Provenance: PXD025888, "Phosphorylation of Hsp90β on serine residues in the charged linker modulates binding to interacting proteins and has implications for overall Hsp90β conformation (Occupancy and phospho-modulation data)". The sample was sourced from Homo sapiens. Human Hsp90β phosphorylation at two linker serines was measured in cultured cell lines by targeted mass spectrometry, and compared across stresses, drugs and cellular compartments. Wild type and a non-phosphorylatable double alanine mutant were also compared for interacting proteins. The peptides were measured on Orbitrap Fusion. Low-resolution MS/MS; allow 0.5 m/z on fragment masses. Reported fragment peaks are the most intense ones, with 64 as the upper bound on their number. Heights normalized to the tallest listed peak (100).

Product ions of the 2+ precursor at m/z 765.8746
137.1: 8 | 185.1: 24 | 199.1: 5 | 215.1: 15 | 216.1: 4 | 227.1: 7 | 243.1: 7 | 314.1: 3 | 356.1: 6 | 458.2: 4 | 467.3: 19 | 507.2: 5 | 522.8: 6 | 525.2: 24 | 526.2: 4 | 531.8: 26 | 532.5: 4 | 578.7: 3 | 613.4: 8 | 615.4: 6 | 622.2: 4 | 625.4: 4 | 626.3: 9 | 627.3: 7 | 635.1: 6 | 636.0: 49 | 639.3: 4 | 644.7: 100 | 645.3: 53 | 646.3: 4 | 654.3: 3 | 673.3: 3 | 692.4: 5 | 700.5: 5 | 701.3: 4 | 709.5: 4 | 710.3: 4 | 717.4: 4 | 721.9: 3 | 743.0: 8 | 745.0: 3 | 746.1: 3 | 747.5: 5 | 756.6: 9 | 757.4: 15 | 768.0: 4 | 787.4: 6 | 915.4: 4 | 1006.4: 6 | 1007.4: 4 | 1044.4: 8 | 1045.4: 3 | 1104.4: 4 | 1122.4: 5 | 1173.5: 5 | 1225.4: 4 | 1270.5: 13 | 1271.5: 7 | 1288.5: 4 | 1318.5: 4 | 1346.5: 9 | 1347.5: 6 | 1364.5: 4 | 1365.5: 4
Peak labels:
185.1 → y1
314.1 → y2
525.2 → y4
467.3 → y7++
531.8 → y8++
1288.5 → y10
644.7 → y10++
243.1 → b2
1006.4 → b8
1346.5 → b11
507.2 → y4-H2O
673.3 → y5-H2O
787.4 → y6-H2O
915.4 → y7-H2O
1044.4 → y8-H2O
1173.5 → y9-H2O
1270.5 → y10-H2O
636.0 → y10-H2O++
215.1 → a2
1318.5 → a11
756.6 → parent-H2O++
526.2 → y4 isotope
1007.4 → b8 isotope
1347.5 → b11 isotope
Top hit: LEPEEQNR[Label:13C(6)15N(4)]PNER[Label:13C(6)15N(4)] (99%)
Modified residues: a heavy SILAC label on R8 and a heavy SILAC label on R12
Elemental formula: C49[13C]12H99N13[15N]8O24
Monoisotopic mass: 1529.7337 Da
Matched intensity: 58%
Species: Homo sapiens
Neutral mass: 1529.735 Da